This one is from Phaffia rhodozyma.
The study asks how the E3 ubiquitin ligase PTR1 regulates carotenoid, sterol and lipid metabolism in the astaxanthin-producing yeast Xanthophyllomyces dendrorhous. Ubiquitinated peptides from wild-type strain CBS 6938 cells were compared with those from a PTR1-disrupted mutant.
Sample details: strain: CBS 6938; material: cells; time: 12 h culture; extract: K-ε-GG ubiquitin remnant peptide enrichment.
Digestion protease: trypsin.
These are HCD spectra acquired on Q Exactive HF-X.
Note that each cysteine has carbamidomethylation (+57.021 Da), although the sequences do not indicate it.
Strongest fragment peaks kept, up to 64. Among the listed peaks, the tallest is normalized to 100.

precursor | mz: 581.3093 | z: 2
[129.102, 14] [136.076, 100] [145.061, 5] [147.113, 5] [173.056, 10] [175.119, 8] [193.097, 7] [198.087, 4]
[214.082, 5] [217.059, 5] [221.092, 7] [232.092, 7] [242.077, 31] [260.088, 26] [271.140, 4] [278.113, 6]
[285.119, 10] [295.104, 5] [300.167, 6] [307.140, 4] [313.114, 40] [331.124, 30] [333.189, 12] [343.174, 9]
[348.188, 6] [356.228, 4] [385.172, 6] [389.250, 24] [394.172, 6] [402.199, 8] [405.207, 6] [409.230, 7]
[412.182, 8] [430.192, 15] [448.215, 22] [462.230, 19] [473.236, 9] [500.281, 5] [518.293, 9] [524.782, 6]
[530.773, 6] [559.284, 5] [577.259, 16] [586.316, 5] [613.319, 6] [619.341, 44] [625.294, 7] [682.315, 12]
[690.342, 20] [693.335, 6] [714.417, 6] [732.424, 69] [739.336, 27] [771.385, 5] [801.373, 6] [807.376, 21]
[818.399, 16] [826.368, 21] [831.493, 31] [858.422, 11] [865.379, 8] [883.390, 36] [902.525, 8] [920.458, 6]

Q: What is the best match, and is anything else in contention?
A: {"DGSAVITEK(+114.04)K": "99%"}

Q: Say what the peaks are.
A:
y1-H2O+ 129.102
a2+ 145.061
y1+ 147.113
b2+ 173.056
a3+ 232.092
b3-H2O+ 242.077
b3+ 260.088
b4-H2O+ 313.114
b4+ 331.124
y2+ 389.250
a5+ 402.199
b5-H2O+ 412.182
b5+ 430.192
internal-TEK(+114.04) 473.236
y3-H2O+ 500.281
y3+ 518.293
internal-ITEK(+114.04) 586.316
y4+ 619.341
y5-H2O+ 714.417
y5+ 732.424
y6+ 831.493
y7+ 902.525
Likely co-fragmented peptide: GGYGSGGYGGGGSK (2+), giving b3+ 278.113, y4+ 348.188, y5+ 405.207, y6+ 462.230, y7+ 625.294, y8+ 682.315, y9+ 739.336, y10+ 826.368, y11+ 883.390